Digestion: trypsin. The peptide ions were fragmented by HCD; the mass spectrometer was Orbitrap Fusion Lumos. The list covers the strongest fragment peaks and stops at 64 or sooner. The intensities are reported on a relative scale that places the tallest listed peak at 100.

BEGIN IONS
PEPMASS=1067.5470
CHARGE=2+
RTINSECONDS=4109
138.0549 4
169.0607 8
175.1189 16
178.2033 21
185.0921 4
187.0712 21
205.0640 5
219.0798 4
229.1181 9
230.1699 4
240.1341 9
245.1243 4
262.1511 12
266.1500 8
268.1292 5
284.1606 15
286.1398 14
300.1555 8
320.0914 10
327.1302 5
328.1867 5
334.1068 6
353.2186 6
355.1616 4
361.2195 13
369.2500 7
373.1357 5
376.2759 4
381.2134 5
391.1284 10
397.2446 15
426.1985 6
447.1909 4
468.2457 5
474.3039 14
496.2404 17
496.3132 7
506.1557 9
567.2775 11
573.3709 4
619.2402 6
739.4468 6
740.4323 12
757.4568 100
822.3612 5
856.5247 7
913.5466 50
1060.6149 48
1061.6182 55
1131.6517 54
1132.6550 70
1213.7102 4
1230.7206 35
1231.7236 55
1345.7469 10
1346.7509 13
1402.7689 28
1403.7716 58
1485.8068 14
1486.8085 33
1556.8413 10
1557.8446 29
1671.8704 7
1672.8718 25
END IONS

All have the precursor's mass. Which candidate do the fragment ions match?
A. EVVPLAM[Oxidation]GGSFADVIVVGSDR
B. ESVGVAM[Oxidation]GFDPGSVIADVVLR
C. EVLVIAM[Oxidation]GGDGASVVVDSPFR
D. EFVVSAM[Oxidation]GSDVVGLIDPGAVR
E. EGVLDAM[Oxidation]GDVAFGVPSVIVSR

Option E. b and y ions that find a matching peak: 3 for A, 1 for B, 2 for C, 1 for D and 15 for E.

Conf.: confident, 99%
Peak annotations: y1+ 175.1189; y2+ 262.1511; y3+ 361.2195; y4+ 474.3039; y5+ 573.3709; y7+ 757.4568; y8+ 856.5247; y9+ 913.5466; y10+ 1060.6149; y11+ 1131.6517; y12+ 1230.7206; y13+ 1345.7469; y14+ 1402.7689; b2+ 187.0712; b3+ 286.1398; y2-NH3+ 245.1243; y7-H2O+ 739.4468; y7-NH3+ 740.4323; y15-CH4SO+ 1485.8068; y16-CH4SO+ 1556.8413; y17-CH4SO+ 1671.8704; b2-H2O+ 169.0607; b3-H2O+ 268.1292; b4-H2O+ 381.2134; b5-H2O+ 496.2404; b6-H2O+ 567.2775; internal PS 185.0921; internal M[Oxidation]G 205.0640; internal AM[Oxidation] 219.0798; internal LD 229.1181; internal VPS-H2O 266.1500; internal VPS 284.1606; internal LDA 300.1555; internal M[Oxidation]GD 320.0914; internal VLD 328.1867; internal DAM[Oxidation] 334.1068; internal DAM[Oxidation]G 391.1284; internal PSVI 397.2446; internal LDAM[Oxidation] 447.1909; internal PSVIV 496.3132; y10+ M+1 1061.6182; y11+ M+1 1132.6550; y13+ M+1 1346.7509